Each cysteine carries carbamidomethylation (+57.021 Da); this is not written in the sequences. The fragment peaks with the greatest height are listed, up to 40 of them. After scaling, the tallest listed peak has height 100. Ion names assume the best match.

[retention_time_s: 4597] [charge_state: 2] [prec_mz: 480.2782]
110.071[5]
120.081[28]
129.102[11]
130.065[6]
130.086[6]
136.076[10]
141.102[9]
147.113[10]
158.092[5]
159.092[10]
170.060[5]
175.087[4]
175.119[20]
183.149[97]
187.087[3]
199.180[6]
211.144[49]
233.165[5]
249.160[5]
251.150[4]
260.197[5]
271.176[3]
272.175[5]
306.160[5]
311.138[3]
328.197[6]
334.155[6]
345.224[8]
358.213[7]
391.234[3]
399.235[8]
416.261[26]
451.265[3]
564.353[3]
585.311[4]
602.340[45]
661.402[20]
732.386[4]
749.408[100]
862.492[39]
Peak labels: y1 +R at 175.119 | y3 +GL at 345.224 | y4 +A at 416.261 | y5 +W at 602.340 | y6 +F at 749.408 | y7 +L at 862.492 | b2 +PL at 211.144 | b3 +F at 358.213 | y1-NH3 at 158.092 | y2-NH3 at 271.176 | y3-NH3 at 328.197 | y4-NH3 at 399.235 | y5-NH3 at 585.311 | y6-NH3 at 732.386 | a2 at 183.149 | internal FW-CO at 306.160 | internal FW at 334.155 | imm F at 120.081 | imm W at 159.092
Proposed peptides:
- PLFWAGLR: 0.99
Chemical formula: C48H70N12O9
Monoisotopic mass: 958.5389 Da
Bonds covered: 6 of 7
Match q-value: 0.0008
Neutral mass: 958.542 Da

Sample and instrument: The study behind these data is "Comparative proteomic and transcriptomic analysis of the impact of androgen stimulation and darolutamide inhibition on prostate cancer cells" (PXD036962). Source organism: Homo sapiens. Conditions of this sample: strain: VCaP; material: prostate cancer cell line. The peptides come from proteins digested with trypsin. Precursors were fragmented using HCD; instrument: Q Exactive Plus.